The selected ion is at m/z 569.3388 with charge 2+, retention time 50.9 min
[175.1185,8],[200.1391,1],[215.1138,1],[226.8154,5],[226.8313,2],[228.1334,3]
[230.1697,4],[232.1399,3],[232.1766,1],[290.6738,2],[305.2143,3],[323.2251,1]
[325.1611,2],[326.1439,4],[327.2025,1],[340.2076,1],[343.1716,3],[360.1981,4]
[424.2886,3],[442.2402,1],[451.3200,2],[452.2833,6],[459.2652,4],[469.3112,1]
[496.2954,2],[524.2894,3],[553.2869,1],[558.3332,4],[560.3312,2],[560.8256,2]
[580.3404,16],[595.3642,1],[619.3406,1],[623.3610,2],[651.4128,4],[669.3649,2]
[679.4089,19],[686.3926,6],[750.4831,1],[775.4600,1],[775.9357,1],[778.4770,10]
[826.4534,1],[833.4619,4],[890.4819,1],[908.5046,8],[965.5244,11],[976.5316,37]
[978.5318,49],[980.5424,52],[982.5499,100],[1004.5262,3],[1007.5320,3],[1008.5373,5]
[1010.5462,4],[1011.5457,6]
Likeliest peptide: [TMTpro]-FQVVQGR (99%)
Monoisotopic mass: 1136.6627 Da | Precursor error: +0.3 ppm | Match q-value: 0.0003 | Order not fixed by the main ion series: none
Peak identities: y1 = 175.1185; y2 = 232.1399; y3 = 360.1981; y4 = 459.2652; y5 = 558.3332; y6 = 686.3926; b1 = 452.2833; b2 = 580.3404; b3 = 679.4089; b4 = 778.4770; y2-NH3 = 215.1138; y3-NH3 = 343.1716; y4-NH3 = 442.2402; y6-NH3 = 669.3649; a1 = 424.2886; a3 = 651.4128; a4 = 750.4831; precursor-H2O^2+ = 560.3312; precursor-NH3^2+ = 560.8256; int. QVV = 327.2025; intact tag = 305.2143

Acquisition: The protease used was trypsin. What were the spectra measured on? Orbitrap Fusion Lumos.